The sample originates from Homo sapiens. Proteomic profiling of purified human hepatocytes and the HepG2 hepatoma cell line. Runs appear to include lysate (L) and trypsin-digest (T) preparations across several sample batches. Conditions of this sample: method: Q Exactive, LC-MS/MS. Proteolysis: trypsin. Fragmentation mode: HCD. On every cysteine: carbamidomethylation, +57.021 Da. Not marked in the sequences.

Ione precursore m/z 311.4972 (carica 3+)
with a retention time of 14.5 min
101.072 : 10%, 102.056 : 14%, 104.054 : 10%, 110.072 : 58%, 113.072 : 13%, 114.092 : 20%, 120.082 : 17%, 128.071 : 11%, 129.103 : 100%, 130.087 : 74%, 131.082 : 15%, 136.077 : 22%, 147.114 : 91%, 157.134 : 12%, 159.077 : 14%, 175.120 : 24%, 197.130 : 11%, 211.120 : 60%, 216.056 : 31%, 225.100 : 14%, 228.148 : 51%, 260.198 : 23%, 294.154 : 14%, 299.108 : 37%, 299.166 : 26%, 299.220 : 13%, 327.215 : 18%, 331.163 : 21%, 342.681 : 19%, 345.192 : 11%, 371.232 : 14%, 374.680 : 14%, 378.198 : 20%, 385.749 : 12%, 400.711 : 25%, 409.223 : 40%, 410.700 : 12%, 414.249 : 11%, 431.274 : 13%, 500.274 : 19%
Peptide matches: {"LASHMVM[Oxidation]K": 0.75, "LASHM[Oxidation]VMK": 0.20}
Species: Homo sapiens
Annotation for the leading candidate:
y1 147.114
y5^2+ 331.163
y6^2+ 374.680
b4 409.223
y1-18 129.103
y1-17 130.087
y6-64^2+ 342.681
a2 157.134
immonium M 104.054
immonium H 110.072